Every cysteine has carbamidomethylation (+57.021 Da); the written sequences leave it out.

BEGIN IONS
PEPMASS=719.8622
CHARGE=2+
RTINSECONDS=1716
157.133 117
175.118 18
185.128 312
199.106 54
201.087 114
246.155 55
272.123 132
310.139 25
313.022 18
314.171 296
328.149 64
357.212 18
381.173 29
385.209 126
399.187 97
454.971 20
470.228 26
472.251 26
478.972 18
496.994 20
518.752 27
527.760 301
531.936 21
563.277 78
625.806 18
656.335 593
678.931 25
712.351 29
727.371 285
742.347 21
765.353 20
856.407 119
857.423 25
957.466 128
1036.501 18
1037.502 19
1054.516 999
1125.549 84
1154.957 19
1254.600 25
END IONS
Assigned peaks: 175.118 [y1]; 246.155 [y2]; 472.251 [y4]; 656.335 [y6]; 727.371 [y7]; 856.407 [y8]; 957.466 [y9]; 1054.516 [y10]; 527.760 [y10²⁺]; 1125.549 [y11]; 563.277 [y11²⁺]; 1254.600 [y12]; 185.128 [b2]; 314.171 [b3]; 385.209 [b4]; 712.351 [b7]; 470.228 [y9-H2O²⁺]; 1036.501 [y10-H2O]; 518.752 [y10-H2O²⁺]; 157.133 [a2]; 357.212 [a4]; 199.106 [internal PT]; 201.087 [internal AE]; 272.123 [internal AEA]; 310.139 [internal PTE-H2O]; 328.149 [internal PTE]; 399.187 [internal EAPT]; 1037.502 [y10-H2O 13C]
Call: LAEAPTEAPSPEAR, probability 99%
Formula: C61H99N17O23
Mass error: -0.1 ppm
Observed mass: 1437.710 Da

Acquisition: Biological source: Homo sapiens. Ions fragmented via HCD.